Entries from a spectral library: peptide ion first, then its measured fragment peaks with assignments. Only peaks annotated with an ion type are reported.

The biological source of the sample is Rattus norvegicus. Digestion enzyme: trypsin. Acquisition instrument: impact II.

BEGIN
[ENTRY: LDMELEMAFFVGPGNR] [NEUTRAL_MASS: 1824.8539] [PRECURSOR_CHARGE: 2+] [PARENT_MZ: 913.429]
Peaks
[229.116, 437] "b2"
[376.116, 615] "internal DME"
[489.202, 475] "b4"
[500.253, 999] "y5"
[599.321, 232] "y6"
[746.391, 614] "y7"
[893.453, 310] "y8"
[964.488, 531] "y9"
[1095.529, 454] "y10"
[1224.578, 338] "y11"
[1337.660, 222] "y12"
END
Reliability: 99%

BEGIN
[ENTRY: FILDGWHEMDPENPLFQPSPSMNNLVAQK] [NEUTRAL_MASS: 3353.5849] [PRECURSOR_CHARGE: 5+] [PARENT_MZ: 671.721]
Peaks
[185.090, 133] "internal PS"
[211.141, 126] "internal PL"
[227.102, 141] "internal PE"
[233.164, 958] "a2"
[258.144, 259] "y2-NH3"
[261.159, 587] "b2"
[276.135, 145] "internal FQ"
[341.145, 415] "internal PEN"
[342.178, 118] "internal NNL"
[346.207, 737] "y3"
[358.211, 131] "internal PLF"
[430.173, 117] "internal PSMN"
[445.276, 553] "y4"
[486.269, 207] "internal PLFQ"
[513.173, 186] "internal HEMD"
[544.214, 117] "internal PSMNN"
[558.357, 194] "y5"
[786.441, 365] "y7"
[841.364, 114] "b14(2+)"
[917.483, 181] "y8"
[998.466, 116] "b8"
[1004.509, 237] "y9"
[1084.545, 116] "y10-NH3"
[1101.566, 882] "y10"
[1188.599, 171] "y11"
[1244.533, 999] "b10"
[1285.652, 321] "y12"
[1470.625, 393] "b12"
[1584.675, 203] "b13"
END
Reliability: 99%